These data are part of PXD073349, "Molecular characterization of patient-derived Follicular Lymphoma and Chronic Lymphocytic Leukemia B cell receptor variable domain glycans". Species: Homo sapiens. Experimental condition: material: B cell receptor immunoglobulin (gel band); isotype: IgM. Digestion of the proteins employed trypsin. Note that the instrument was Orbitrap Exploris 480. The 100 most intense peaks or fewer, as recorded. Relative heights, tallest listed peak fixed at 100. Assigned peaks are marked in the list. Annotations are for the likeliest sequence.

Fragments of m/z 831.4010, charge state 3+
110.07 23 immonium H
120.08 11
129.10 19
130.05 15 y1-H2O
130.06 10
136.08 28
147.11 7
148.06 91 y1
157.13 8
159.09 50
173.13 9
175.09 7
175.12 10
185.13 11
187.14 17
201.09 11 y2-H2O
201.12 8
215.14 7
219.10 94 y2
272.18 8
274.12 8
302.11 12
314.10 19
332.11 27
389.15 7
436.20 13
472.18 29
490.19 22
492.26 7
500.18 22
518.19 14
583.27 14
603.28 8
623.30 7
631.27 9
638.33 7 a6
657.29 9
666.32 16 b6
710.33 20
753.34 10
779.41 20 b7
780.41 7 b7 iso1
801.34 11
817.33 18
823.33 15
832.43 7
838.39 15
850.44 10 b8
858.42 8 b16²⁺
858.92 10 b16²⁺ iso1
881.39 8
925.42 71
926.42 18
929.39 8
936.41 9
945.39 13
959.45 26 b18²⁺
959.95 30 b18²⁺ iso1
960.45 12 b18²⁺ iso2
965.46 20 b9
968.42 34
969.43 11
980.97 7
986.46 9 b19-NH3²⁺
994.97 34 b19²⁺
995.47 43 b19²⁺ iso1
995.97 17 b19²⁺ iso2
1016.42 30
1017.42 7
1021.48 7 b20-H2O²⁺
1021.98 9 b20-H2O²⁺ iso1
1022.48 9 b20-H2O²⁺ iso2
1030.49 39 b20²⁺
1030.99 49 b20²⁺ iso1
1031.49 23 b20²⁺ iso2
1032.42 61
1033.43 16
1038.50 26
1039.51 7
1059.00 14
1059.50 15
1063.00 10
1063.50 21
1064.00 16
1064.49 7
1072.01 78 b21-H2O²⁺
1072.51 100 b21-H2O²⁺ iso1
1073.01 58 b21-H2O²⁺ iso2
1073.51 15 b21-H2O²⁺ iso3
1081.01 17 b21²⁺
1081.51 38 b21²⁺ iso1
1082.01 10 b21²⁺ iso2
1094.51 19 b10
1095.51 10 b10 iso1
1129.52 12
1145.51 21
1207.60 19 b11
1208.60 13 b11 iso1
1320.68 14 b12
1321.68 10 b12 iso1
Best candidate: VDTVNHLADELINSGHSDAATIAE
Certainty: 99%
Competing matches: -
Modified residues: none
Elemental formula: C104H166N30O41
Calculated mass: 2491.1827 Da
Matched intensity: 52%
Observed mass: 2491.181 Da
Cleavage: one end was not made by the enzyme
Order not fixed by the main ion series: V1-H6, N13-H16, S17-D18